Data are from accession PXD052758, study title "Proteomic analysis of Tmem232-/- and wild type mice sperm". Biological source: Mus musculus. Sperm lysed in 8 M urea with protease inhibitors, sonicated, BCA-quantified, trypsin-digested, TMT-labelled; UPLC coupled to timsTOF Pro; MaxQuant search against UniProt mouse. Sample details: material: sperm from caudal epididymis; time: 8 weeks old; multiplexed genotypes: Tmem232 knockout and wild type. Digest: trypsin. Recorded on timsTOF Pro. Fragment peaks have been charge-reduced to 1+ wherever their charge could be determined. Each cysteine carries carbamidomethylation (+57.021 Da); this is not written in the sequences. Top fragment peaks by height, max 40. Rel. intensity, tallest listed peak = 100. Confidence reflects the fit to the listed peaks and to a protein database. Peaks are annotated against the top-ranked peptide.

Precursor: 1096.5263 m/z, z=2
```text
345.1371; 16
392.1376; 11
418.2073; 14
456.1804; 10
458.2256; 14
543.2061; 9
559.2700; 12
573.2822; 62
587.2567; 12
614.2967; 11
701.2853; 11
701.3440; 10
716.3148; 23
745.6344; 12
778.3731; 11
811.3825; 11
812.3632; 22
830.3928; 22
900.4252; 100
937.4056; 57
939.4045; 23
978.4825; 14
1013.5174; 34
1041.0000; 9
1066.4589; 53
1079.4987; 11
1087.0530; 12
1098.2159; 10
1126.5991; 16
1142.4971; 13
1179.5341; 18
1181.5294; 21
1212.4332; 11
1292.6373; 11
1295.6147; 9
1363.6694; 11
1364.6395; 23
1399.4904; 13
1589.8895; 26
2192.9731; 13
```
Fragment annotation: 345.1371: b3; 458.2256: b4; 559.2700: a5; 573.2822: y5; 587.2567: b5; 716.3148: b6; 811.3825: b7-H2O; 812.3632: b7-NH3; 900.4252: b8; 937.4056: y8; 1013.5174: b9; 1066.4589: y9; 1126.5991: b10; 1179.5341: y10; 1292.6373: y11; 1295.6147: b12-NH3; 1363.6694: y12
Match: SQELEELALLEGCFPEAEK
Estimated probability: 99%
Molecular formula: C95H150N22O35S | Precursor mass error: +1.2 ppm | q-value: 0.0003 | Observed mass: 2191.038 Da | Order taken from the database: S1-E3, G12-F14, P15-K19